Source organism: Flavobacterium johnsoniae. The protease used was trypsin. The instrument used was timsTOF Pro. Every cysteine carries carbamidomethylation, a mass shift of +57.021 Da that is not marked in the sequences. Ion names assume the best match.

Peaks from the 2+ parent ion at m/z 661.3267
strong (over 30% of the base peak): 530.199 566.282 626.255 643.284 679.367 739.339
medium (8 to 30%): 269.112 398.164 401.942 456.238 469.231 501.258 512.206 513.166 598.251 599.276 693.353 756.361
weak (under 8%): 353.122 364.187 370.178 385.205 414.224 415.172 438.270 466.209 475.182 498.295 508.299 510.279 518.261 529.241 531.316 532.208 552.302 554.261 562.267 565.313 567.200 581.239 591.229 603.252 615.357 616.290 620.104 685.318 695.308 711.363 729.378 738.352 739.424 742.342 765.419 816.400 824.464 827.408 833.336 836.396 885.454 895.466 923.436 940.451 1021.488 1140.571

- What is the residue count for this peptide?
  The peptide has 11 residues.

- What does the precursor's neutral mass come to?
  The calculation (m/z − 1.00728) × 2 returns 1320.639 Da.

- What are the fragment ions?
  y2 +SY (269.11); y4 +SL (469.23); y5 +P (566.28); y6 +L (679.37); b4 (530.20); b5 +I (643.28); b6 +L (756.36); b8 +PS (940.45); b10 +LS (1140.57); y3-H2O (364.19); b5-NH3 (626.26); b6-H2O (738.35); b6-NH3 (739.34); b7-NH3 (836.40); PSLS internal (385.21); NWN internal (415.17); NILP internal (438.27)

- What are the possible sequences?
  DNWNILPSLSY - very high, 99%

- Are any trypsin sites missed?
  No, none.

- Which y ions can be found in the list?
  y2, y4, y5 and y6.

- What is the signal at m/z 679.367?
  m/z 679.367 is labelled y6, which refers to the last 6 residues (LPSLSY), charge 1+.

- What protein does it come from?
  Thrombospondin type 3 repeat-containing protein (SAMN05444388_109118, A0A1M5S404), residues 62 to 72; the same sequence is also encoded elsewhere (other genes: 2).